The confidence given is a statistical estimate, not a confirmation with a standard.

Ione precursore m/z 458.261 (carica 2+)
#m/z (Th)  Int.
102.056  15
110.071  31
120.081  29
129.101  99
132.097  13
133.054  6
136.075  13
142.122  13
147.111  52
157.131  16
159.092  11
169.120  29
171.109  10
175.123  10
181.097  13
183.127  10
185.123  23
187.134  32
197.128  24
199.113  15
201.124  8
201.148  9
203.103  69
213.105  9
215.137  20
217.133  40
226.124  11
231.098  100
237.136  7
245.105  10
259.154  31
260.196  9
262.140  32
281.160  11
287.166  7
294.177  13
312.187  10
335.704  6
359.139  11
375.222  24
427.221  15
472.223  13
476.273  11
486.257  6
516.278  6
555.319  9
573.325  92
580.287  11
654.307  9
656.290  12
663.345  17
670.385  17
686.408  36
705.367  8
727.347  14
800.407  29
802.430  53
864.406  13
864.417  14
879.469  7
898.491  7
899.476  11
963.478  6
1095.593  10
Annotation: 147.111 -> y1 | 262.140 -> y2 | 375.222 -> y3 | 476.273 -> y4 | 573.325 -> y5 | 287.166 -> y5^2 | 802.430 -> y7 | 215.137 -> b2 | 129.101 -> y1-H2O | 555.319 -> y5-H2O | 197.128 -> b2-H2O | 427.221 -> PTID internal
Best hit: LTQPTIDK (99%)
PTMs: none; Elemental formula: C40H70N10O14; Calculated monoisotopic mass: 914.5073 Da; Matched intensity: 33%; Order not shown by the fragments: none

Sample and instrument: Cleavage enzyme: trypsin.